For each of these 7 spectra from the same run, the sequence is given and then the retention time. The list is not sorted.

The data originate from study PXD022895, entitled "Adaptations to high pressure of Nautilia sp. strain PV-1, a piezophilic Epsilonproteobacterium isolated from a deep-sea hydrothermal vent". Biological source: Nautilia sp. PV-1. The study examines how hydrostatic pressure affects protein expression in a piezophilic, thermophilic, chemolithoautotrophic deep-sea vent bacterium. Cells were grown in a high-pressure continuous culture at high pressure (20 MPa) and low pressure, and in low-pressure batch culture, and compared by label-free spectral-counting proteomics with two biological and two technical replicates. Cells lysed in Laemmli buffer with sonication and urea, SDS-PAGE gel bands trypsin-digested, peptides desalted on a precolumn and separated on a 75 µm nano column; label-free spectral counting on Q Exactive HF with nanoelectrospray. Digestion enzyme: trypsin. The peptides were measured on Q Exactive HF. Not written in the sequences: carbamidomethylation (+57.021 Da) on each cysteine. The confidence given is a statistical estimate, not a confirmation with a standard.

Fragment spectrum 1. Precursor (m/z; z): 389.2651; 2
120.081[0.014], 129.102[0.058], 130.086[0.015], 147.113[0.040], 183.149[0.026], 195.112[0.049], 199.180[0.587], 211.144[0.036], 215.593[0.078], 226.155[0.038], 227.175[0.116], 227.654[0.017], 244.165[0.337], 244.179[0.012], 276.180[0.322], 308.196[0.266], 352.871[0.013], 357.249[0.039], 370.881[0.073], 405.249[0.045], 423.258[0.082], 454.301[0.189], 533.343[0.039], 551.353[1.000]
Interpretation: LLPPLPK
P(correct): 0.99
Fragment matches: 147.11 y1; 244.17 y2; 357.25 y3; 454.30 y4; 227.65 y4^2; 551.35 y5; 276.18 y5^2; 227.18 b2; 129.10 y1-18; 130.09 y1-17; 226.16 y2-18; 199.18 a2; 183.15 internal-LP-28; 195.11 internal-PP; 211.14 internal-LP; 308.20 internal-LPP; 405.25 internal-PPLP
Retention time: 92.5 min

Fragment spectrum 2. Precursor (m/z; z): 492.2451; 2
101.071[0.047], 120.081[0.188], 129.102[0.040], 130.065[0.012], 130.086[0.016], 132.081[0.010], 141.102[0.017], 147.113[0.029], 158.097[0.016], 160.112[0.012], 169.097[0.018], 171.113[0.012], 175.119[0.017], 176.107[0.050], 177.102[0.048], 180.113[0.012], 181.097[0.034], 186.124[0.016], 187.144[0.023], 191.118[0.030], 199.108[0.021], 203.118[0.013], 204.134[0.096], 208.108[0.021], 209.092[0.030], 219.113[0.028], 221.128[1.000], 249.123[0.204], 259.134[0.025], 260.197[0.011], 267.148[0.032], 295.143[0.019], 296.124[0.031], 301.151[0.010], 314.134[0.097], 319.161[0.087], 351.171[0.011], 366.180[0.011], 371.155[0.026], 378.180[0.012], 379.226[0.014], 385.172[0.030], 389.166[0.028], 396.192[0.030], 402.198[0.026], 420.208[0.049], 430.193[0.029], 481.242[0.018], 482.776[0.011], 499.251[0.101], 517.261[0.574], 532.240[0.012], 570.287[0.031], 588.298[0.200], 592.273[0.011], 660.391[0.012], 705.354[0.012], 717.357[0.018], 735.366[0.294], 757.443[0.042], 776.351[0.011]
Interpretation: TFFAPTDGK
P(correct): 0.99
Fragment matches: 147.11 y1; 204.13 y2; 319.16 y3; 420.21 y4; 517.26 y5; 259.13 y5^2; 588.30 y6; 735.37 y7; 249.12 b2; 396.19 b3; 129.10 y1-18; 130.09 y1-17; 186.12 y2-18; 301.15 y3-18; 402.20 y4-18; 499.25 y5-18; 570.29 y6-18; 717.36 y7-18; 378.18 b3-18; 221.13 a2; 141.10 internal-AP-28; 169.10 internal-AP; 171.11 internal-PT-28; 181.10 internal-PT-18; 191.12 internal-FA-28; 199.11 internal-PT; 219.11 internal-FA; 267.15 internal-FF-28; 295.14 internal-FF; 296.12 internal-PTD-18; 314.13 internal-PTD; 366.18 internal-FFA; 371.16 internal-PTDG; 385.17 internal-APTD; 120.08 immonium F
Retention time: 67.2 min

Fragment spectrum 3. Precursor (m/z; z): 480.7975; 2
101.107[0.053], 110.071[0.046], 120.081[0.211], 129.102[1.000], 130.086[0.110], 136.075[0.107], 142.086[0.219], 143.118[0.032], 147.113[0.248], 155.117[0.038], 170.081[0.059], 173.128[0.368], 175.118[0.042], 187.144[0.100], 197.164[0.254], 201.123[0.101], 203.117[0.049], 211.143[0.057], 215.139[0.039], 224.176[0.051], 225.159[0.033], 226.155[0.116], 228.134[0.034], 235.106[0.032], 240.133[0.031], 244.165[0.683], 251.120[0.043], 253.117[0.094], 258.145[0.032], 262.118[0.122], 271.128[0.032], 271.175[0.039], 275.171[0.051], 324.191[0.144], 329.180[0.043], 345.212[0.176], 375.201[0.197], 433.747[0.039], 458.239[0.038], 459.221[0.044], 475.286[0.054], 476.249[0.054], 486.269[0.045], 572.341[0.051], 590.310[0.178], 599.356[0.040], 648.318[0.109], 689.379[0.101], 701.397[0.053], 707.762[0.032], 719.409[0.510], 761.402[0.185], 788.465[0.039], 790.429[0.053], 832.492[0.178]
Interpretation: KIFNLTPK
P(correct): 0.99
Fragment matches: 147.11 y1; 244.17 y2; 345.21 y3; 572.34 y5; 719.41 y6; 832.49 y7; 129.10 y1-18; 130.09 y1-17; 226.16 y2-18; 701.40 y6-18; 224.18 b2-18; 225.16 b2-17; 486.27 b4-17; 599.36 b5-17; 101.11 a1; 329.18 internal-NLT; 375.20 internal-IFN; 476.25 internal-FNLT; 120.08 immonium F
Retention time: 64.3 min

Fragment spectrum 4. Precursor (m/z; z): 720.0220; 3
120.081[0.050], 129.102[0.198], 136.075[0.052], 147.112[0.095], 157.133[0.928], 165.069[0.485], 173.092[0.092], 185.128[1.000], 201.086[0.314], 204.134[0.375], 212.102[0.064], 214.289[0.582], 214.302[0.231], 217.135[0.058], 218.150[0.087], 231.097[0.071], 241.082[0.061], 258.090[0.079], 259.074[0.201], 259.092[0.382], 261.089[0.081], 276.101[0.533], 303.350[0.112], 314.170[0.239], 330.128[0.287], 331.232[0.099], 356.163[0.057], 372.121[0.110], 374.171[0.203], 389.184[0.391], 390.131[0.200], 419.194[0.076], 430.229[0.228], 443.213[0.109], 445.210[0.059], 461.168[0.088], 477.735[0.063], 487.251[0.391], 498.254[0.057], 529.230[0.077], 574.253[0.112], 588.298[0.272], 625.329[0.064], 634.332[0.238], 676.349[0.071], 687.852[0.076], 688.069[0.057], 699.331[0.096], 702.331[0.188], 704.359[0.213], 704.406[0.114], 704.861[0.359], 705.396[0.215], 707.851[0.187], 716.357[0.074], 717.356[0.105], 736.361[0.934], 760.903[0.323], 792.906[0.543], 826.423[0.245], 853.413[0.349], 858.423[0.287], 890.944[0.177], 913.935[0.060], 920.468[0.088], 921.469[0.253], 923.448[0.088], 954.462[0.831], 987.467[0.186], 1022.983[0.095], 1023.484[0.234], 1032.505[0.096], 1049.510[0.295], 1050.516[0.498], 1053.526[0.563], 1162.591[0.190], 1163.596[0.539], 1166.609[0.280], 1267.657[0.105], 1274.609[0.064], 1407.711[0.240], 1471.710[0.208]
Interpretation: IAEEMLGM[Oxidation]TLVTHQTGPEGK
P(correct): 0.99
Fragment matches: 147.11 y1; 204.13 y2; 430.23 y4; 487.25 y5; 588.30 y6; 716.36 y7; 853.41 y8; 954.46 y9; 477.74 y9^2; 1053.53 y10; 1166.61 y11; 1267.66 y12; 634.33 y12^2; 707.85 y13^2; 1471.71 y14; 736.36 y14^2; 792.91 y15^2; 858.42 y16^2; 987.47 y18^2; 1022.98 y19^2; 185.13 b2; 314.17 b3; 443.21 b4; 574.25 b5; 129.10 y1-18; 699.33 y7-17; 625.33 y12-18^2; 1407.71 y14-64; 704.36 y14-64^2; 760.90 y15-64^2; 826.42 y16-64^2; 913.94 y17-18^2; 157.13 a2; 173.09 internal-AE-28; 201.09 internal-AE; 231.10 internal-EE-28; 241.08 internal-EE-18; 259.09 internal-EE; 261.09 internal-EM; 330.13 internal-AEE; 356.16 internal-EML-18; 372.12 internal-EEM-18; 374.17 internal-EML; 390.13 internal-EEM; 419.19 internal-LGM[Oxidation]T; 461.17 internal-AEEM; 704.86 y14-64^2 iso1
Retention time: 96.7 min

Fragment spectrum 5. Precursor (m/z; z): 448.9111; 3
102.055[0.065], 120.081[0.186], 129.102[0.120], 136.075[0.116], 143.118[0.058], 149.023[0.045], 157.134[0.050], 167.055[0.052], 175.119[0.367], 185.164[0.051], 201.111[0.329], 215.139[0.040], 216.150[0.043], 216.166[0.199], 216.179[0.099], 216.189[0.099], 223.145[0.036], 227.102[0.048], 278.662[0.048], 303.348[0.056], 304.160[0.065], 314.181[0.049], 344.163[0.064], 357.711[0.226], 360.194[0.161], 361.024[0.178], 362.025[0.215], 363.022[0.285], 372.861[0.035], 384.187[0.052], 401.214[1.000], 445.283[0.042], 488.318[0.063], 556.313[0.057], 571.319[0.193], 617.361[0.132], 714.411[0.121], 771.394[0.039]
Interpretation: VIM[Oxidation]ITAEGIPER
P(correct): 0.99
Fragment matches: 175.12 y1; 304.16 y2; 401.21 y3; 201.11 y3^2; 571.32 y5; 771.39 y7; 360.19 b3; 384.19 y3-17; 556.31 b5-18; 185.16 a2; 215.14 internal-IT; 227.10 internal-PE; 102.06 immonium E
Retention time: 95.2 min

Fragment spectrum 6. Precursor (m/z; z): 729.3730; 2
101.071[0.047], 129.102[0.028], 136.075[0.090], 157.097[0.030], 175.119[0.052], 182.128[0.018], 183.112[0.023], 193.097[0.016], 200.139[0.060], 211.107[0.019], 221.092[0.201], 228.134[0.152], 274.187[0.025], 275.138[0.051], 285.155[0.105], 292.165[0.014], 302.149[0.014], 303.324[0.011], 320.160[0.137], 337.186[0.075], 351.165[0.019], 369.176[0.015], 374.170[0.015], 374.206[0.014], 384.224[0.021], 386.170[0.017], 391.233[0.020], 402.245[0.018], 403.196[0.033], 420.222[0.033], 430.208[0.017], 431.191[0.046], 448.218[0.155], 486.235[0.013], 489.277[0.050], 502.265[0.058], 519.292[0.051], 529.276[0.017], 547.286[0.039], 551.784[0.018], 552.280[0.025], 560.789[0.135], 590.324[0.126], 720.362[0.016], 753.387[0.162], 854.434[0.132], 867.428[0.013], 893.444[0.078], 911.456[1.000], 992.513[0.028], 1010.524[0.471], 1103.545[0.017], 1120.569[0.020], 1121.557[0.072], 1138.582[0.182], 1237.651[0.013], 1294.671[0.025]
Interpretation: YGVQVGTYTSQVR
P(correct): 0.99
Fragment matches: 175.12 y1; 274.19 y2; 402.25 y3; 489.28 y4; 590.32 y5; 753.39 y6; 854.43 y7; 911.46 y8; 1010.52 y9; 1138.58 y10; 1237.65 y11; 1294.67 y12; 221.09 b2; 320.16 b3; 448.22 b4; 547.29 b5; 893.44 y8-18; 992.51 y9-18; 1120.57 y10-18; 1121.56 y10-17; 560.79 y10-18^2; 302.15 b3-18; 430.21 b4-18; 431.19 b4-17; 529.28 b5-18; 193.10 a2; 292.17 a3; 420.22 a4; 519.29 a5; 720.36 parent-18^2; 129.10 internal-GV-28; 157.10 internal-GV; 200.14 internal-VQ-28; 228.13 internal-VQ; 285.16 internal-GVQ; 384.22 internal-GVQV; 101.07 immonium Q; 136.08 immonium Y
Retention time: 76.5 min

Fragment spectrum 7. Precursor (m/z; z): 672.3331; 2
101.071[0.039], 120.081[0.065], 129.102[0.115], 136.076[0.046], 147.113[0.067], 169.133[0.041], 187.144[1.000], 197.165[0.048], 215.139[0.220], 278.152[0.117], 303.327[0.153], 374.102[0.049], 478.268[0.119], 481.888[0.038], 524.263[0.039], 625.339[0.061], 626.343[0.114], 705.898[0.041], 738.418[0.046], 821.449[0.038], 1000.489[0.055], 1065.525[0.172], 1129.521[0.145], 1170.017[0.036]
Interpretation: TLEDM[Oxidation]LFSLMK
P(correct): 0.99
Fragment matches: 147.11 y1; 278.15 y2; 478.27 y4; 625.34 y5; 738.42 y6; 1000.49 y8; 1129.52 y9; 215.14 b2; 129.10 y1-18; 1065.53 y9-64; 187.14 a2; 120.08 immonium F
Retention time: 144.8 min